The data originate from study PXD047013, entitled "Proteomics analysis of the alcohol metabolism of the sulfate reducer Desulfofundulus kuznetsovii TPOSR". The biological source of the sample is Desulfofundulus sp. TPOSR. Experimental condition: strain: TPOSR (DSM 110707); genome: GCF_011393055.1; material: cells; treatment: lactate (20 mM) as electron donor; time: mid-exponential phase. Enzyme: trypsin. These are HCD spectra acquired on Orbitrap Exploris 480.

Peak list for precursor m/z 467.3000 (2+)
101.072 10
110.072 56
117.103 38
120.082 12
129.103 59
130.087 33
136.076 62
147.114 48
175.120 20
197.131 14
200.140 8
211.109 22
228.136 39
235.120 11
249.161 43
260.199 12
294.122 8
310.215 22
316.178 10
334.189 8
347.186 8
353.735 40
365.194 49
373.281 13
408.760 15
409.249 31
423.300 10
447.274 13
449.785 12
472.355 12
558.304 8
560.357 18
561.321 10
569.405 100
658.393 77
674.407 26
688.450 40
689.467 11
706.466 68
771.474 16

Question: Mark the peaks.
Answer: 101.072 imm(Q), 110.072 imm(H), 129.103 y1-H2O, 130.087 y1-NH3, 147.114 y1, 197.131 int PV, 200.140 a2, 211.109 b2-NH3, 228.136 b2, 235.120 int HP, 260.199 y2, 310.215 int PVL, 334.189 int HPV, 347.186 b3-H2O, 353.735 y6++, 365.194 b3, 373.281 y3, 409.249 y7-NH3++, 423.300 int PVLL, 447.274 int HPVL, 472.355 y4, 561.321 b5, 569.405 y5, 674.407 b6, 706.466 y6

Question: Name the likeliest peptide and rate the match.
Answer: VQHPVLLK, very high